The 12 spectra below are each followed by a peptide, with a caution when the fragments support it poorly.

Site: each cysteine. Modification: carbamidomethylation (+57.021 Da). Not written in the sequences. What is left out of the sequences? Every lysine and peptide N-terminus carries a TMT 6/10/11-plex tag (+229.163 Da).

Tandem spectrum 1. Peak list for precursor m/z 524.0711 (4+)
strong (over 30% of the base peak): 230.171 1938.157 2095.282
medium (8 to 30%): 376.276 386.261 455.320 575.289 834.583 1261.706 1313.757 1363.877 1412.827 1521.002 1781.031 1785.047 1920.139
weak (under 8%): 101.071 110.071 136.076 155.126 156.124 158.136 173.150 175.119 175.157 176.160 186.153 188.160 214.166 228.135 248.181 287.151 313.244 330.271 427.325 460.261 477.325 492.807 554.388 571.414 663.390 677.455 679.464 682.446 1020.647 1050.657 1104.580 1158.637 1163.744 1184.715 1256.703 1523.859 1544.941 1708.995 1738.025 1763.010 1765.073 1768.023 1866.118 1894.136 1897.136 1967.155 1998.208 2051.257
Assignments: none
Peptide: no reliable match

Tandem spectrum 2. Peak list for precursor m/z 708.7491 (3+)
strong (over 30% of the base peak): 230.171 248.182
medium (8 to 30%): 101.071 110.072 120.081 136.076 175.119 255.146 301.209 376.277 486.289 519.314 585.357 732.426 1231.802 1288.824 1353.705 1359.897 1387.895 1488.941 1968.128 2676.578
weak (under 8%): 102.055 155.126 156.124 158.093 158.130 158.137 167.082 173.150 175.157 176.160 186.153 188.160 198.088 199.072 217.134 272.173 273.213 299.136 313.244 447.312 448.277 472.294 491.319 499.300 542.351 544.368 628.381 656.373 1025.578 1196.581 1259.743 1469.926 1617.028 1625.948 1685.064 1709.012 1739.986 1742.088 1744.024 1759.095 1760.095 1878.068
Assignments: none
Peptide: no peptide assigned

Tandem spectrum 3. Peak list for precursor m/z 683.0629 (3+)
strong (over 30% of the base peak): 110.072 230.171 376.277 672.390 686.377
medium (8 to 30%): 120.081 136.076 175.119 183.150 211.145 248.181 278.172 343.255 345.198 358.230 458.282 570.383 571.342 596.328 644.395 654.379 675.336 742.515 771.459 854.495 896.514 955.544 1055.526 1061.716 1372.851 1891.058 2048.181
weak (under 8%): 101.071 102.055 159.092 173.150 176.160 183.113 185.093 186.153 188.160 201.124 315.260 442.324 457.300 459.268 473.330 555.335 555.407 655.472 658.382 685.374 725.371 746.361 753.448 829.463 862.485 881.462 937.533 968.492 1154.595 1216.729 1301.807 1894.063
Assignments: none
Peptide: unassigned

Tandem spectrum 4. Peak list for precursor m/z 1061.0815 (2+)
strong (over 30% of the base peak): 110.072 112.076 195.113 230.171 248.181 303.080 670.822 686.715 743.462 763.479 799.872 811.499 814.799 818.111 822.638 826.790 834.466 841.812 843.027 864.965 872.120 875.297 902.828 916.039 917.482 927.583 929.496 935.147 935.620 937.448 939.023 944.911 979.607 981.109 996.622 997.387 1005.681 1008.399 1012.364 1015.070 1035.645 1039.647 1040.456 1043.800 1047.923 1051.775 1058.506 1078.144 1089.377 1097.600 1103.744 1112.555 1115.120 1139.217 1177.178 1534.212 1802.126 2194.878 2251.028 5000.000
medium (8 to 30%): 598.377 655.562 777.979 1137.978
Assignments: none
Peptide: not identified

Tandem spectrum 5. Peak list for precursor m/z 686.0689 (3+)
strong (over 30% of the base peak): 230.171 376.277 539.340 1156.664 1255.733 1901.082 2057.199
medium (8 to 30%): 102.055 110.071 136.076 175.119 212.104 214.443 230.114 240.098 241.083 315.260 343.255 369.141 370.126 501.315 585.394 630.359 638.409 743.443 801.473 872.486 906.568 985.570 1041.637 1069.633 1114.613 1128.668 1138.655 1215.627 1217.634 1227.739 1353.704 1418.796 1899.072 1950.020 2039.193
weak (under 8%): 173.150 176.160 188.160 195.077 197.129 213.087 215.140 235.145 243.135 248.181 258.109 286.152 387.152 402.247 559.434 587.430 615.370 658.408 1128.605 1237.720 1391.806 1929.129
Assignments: none
Peptide: not identified

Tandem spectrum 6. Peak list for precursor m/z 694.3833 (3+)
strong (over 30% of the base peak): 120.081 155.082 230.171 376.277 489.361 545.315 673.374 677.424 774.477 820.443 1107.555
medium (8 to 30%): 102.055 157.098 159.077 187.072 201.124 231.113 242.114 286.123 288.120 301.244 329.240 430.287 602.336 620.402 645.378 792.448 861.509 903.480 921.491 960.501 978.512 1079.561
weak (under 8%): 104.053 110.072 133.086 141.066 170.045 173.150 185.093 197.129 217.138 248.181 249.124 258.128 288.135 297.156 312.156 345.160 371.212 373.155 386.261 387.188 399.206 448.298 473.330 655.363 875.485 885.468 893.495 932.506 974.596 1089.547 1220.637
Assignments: none
Peptide: no reliable match

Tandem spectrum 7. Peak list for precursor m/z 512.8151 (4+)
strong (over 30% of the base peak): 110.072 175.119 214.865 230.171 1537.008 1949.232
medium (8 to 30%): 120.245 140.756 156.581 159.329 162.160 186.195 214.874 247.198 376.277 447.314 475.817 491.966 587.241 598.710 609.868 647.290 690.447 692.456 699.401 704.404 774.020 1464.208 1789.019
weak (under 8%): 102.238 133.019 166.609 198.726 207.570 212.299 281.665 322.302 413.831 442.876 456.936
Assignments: none
Peptide: unknown

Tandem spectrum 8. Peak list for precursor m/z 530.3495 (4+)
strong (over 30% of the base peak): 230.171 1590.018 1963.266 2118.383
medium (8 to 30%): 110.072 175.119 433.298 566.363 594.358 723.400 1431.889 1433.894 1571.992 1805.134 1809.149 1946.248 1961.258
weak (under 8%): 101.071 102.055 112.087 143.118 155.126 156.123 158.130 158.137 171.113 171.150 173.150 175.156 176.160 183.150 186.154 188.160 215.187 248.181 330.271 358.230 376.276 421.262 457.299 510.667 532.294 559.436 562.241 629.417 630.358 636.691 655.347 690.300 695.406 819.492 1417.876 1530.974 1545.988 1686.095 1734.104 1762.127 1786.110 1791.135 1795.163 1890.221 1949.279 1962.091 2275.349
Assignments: none
Peptide: unassigned

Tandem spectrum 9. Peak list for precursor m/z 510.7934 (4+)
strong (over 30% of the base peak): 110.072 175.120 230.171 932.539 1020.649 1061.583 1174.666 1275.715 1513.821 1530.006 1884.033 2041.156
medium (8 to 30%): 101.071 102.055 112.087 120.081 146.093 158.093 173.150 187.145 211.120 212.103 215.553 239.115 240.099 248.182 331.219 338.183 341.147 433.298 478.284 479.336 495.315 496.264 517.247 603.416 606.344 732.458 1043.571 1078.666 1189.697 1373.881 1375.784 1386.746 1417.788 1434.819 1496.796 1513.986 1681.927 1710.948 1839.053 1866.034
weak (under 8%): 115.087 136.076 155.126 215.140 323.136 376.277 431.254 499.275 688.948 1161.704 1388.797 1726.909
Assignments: Q immonium at 101.07 | E immonium at 102.06 | H immonium at 110.07 | R-NH3 immonium at 112.09 | F immonium at 120.08 | y1-NH3 at 158.09 | y1 at 175.12 | tag ion at 230.17 | b1 at 331.22 | b2 at 478.28 | y4 at 496.26 | b3 at 606.34 | b9 at 1388.80 | y11-NH3 at 1417.79 | y11 at 1434.82 | b13 at 1866.03
Peptide: TFQPGKAAERPSHR
Reliability: 90%
Modified residues: only the fixed ones; Elemental formula: C84[13C]8H148N26[15N]2O24; Calculated monoisotopic mass: 2039.1430 Da; Explained intensity: 27%; Order taken from the database: P4-E9, P11-H13

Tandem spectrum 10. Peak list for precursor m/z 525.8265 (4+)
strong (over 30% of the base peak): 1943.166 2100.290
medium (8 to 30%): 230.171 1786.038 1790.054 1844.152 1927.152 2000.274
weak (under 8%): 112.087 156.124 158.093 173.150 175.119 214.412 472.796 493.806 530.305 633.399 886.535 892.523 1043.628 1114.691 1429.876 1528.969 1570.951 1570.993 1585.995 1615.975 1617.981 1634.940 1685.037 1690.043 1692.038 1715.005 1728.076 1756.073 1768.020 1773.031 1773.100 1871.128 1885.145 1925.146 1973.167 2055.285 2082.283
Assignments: none
Peptide: unknown

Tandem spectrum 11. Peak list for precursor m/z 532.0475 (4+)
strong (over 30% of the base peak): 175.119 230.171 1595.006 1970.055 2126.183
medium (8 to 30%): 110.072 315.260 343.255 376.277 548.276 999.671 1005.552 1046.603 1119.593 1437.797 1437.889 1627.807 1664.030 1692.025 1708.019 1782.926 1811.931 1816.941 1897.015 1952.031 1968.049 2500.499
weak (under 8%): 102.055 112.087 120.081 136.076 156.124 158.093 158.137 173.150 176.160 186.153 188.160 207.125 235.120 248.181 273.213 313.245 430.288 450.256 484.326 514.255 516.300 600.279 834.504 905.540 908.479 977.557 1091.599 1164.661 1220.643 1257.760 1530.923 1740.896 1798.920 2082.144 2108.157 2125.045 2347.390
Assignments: none
Peptide: unidentified

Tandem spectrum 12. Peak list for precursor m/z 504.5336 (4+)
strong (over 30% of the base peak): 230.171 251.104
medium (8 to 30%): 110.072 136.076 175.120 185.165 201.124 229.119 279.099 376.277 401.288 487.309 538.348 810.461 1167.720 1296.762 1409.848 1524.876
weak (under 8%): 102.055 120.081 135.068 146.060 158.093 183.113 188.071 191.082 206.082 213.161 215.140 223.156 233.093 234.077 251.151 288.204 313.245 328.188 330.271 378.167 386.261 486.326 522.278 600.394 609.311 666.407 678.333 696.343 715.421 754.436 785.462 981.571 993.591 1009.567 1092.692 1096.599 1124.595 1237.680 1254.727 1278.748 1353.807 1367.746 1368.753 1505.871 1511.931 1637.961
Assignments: none
Peptide: none found

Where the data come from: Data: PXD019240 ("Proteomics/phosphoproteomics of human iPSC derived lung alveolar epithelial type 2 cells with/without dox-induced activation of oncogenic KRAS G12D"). Sample origin: Homo sapiens. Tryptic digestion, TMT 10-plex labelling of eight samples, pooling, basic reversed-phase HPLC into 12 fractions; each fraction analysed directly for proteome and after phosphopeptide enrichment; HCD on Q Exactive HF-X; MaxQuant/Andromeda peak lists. The sample was digested using trypsin. Data acquired on Q Exactive HF-X. Note that fragments of known charge are reported as if singly charged.